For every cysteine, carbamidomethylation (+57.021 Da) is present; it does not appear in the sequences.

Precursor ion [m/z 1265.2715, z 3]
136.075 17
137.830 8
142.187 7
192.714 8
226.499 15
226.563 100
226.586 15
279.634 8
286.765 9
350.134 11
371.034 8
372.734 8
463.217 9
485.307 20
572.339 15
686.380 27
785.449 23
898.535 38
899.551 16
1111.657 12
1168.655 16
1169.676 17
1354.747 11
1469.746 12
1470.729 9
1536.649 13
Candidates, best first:
* YEGLVCDFM(+15.99)EYLISFGGDVLDDAGNVIVNSPAAVK, probability 0.90
PTMs: oxidation on M9
Formula: C169H257N39O56S2
Mass error: +0.6 ppm
From protein: Carbohydrate ABC transporter substrate-binding protein, CUT1 family (SAMN02745226_00049, A0A1M7RR52)
Location: 184-218
Precursor neutral mass: 3792.793 Da
Residues whose order the peaks leave open: Y1-G3, V5-L12, I13-L20, D21-A23, N25-V26, P31-K35
Fragment annotation:
ion	m/z
immonium Y	136.075
b3	350.134
b4	463.217
y5	485.307
y6	572.339
y7	686.380
y8	785.449
y9	898.535
y11	1111.657
y12	1168.655
y15	1469.746
y28-NH3(2+)	1470.729
b12	1536.649

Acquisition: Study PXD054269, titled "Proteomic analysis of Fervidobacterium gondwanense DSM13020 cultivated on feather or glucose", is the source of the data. Organism(s): Fervidobacterium gondwanense DSM 13020. Sample conditions: strain: DSM 13020; genome: CP126501. The digest was prepared with trypsin. Instrument for these spectra: Orbitrap Exploris 480.